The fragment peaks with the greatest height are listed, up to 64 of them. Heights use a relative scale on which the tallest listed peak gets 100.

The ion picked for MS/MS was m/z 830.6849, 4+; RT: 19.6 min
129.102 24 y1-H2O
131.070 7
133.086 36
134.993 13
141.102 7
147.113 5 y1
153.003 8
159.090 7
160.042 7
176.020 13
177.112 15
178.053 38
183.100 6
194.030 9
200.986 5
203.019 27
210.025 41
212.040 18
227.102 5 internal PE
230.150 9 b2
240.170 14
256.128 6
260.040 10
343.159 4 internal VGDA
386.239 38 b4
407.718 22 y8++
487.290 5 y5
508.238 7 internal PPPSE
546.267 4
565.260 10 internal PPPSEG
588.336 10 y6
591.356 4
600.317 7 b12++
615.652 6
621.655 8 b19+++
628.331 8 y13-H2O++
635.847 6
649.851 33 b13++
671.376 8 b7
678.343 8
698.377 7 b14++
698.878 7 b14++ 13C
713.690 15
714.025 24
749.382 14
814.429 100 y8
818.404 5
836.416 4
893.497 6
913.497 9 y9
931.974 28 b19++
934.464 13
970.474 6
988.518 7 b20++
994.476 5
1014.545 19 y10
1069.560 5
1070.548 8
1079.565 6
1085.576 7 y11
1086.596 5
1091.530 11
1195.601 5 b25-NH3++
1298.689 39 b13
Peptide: TKVGDAVKAAEEVPPPSEGLASTATVPETTPAAK
Reliability: high
Modified residues: none; Molecular formula: C144H239N37O52; Intensity explained: 49%; Backbone bonds with an ion: 15 of 33; Protein: Protein CASC3 (Casc3, Q8K3W3); Observed mass: 3318.710 Da; Residues whose order the peaks leave open: T1-K2, V3-G4, D5-V7, K8-E12, P15-G19, A21-T23, P27-E28, T30-A33

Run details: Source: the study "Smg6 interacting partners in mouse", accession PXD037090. Species: Mus musculus. Experimental condition: material: testis lysate; treatment: immunoprecipitation with anti-SMG6. Proteins were subjected to digestion with trypsin. Measured on LTQ Orbitrap Elite (HCD).